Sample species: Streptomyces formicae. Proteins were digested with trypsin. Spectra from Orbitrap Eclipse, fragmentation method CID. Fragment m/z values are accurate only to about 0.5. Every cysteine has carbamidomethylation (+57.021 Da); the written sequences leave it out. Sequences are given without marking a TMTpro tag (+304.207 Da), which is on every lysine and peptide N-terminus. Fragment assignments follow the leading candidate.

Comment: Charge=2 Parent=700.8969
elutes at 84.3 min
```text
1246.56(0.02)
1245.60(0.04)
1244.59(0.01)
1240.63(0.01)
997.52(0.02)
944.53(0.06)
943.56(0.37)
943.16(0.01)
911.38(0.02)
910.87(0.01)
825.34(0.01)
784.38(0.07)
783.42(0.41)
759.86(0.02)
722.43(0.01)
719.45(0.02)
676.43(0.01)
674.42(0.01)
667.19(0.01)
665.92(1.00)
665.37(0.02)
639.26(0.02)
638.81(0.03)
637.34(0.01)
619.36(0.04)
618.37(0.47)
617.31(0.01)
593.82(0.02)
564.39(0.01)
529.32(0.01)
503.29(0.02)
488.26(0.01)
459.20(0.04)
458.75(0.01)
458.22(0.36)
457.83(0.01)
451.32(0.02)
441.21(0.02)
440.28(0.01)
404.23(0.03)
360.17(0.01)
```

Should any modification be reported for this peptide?
Negative.

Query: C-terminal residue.
R, that is, arginine.

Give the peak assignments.
y3 (458.22) | y6 (783.42) | y8 (997.52) | b1 (404.23) | b2 (503.29) | b3 (618.37) | b6 (943.56) | b3 isotope (619.36) | y6 isotope (784.38) | b6 isotope (944.53)

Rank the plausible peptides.
1) VVDPLDPWR - very high, 98%

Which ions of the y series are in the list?
y3, y6 and y8.

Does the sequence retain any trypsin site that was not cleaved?
The peptide contains none.

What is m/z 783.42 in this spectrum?
m/z 783.42 is identified as y6, representing the last 6 residues (PLDPWR), charge 1+.

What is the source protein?
EhpF (KY5_6965c, A0A291QKJ4), residues 299 to 307.